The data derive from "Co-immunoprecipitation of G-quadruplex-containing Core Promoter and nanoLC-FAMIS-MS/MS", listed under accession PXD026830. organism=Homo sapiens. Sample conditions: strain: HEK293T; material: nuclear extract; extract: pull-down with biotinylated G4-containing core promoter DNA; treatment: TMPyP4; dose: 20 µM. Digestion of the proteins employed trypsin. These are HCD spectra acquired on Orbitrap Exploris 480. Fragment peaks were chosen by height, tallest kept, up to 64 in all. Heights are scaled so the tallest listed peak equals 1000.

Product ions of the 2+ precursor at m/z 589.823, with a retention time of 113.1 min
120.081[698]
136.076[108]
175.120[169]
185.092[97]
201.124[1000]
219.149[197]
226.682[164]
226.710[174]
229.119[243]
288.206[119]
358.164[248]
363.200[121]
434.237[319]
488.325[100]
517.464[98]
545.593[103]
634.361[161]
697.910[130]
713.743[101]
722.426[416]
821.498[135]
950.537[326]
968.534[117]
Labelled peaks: 175.12 y1 +R, 288.21 y2 +L, 488.33 y4 +SL, 722.43 y6 +AY, 821.50 y7 +V, 950.54 y8 +E, 229.12 b2 +DI, 358.16 b3 +E, 634.36 y5-NH3, 201.12 a2, 136.08 imm. Y
Plausible peptides: {"DIEVAYSLLR": 0.99}
Matched intensity: 57%
Cleavages seen: 6 of 9
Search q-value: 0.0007
Protein: Poly [ADP-ribose] polymerase 1 (PARP1, P09874)
Location: 770-779
Organism: Homo sapiens
Neutral mass: 1177.631 Da
Cleavage: one end was not made by the enzyme